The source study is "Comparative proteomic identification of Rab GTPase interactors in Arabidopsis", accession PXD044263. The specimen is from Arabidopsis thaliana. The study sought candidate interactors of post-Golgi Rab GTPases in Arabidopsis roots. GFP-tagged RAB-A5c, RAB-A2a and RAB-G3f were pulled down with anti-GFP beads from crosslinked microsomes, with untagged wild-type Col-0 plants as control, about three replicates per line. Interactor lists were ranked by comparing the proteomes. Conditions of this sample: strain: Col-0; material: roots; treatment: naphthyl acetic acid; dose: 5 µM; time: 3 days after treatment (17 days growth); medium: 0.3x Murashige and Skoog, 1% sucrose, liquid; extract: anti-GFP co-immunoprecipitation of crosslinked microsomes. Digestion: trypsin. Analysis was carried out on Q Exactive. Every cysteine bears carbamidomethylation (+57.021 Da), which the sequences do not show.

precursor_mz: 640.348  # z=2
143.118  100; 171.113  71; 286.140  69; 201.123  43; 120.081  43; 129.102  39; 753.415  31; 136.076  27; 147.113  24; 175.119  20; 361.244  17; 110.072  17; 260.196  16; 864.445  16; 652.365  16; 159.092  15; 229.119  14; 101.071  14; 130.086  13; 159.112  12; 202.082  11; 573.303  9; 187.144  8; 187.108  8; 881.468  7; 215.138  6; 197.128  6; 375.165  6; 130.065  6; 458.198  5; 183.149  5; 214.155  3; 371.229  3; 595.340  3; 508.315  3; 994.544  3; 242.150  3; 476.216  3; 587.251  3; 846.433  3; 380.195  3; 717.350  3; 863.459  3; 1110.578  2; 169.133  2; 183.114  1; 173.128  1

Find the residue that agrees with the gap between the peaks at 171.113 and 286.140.
The two peaks differ by 115.027; this matches aspartate (D), residue mass 115.027.

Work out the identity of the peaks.
immonium Q at 101.071, immonium F at 120.081, y1-H2O+ at 129.102, y1-NH3+ at 130.086, a2+ at 143.118, y1+ at 147.113, b2+ at 171.113, internal TL-CO at 187.144, internal TL-H2O at 197.128, internal LD-CO at 201.123, internal LQ-CO at 214.155, internal TL at 215.138, internal LD at 229.119, internal LQ at 242.150, y2+ at 260.196, b3+ at 286.140, y3+ at 361.244, y4+ at 508.315, y5+ at 595.340, y6+ at 652.365, y7+ at 753.415, y8-H2O+ at 863.459, y8-NH3+ at 864.445, y8+ at 881.468, y9+ at 994.544

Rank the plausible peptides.
GLDLQTGSFTLK
Assignment confidence: confident